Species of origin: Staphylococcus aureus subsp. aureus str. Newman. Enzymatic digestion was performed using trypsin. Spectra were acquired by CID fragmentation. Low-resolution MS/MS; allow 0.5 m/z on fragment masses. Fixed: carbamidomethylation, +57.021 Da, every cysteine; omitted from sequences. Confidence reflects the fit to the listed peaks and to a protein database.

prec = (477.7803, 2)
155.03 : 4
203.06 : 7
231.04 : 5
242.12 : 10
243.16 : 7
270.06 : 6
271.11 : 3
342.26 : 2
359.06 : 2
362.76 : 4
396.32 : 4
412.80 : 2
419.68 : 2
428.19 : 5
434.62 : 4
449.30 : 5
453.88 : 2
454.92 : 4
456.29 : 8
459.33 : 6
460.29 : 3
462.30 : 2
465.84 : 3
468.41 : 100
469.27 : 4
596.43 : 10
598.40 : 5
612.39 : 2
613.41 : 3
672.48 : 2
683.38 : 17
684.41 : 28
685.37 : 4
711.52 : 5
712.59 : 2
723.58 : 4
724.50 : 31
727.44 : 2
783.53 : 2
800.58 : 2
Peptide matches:
- VMQSLIQK[Label:13C(6)15N(2)] [0.99]
Calculated mass: 953.5459 Da | Error: +0.1 ppm | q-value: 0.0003 | From protein: Regulatory protein RecX (recX, A6QI55) | Order not shown by the fragments: V1-M2, S4-L5
Fragment annotation:
155.03  y1
203.06  a2
231.04  b2
342.26  b3-NH3
359.06  b3
362.76  y6++
396.32  y3
428.19  b4-H2O
468.41  precursor-H2O++
596.43  y5
672.48  b6
724.50  y6
783.53  b7-NH3
800.58  b7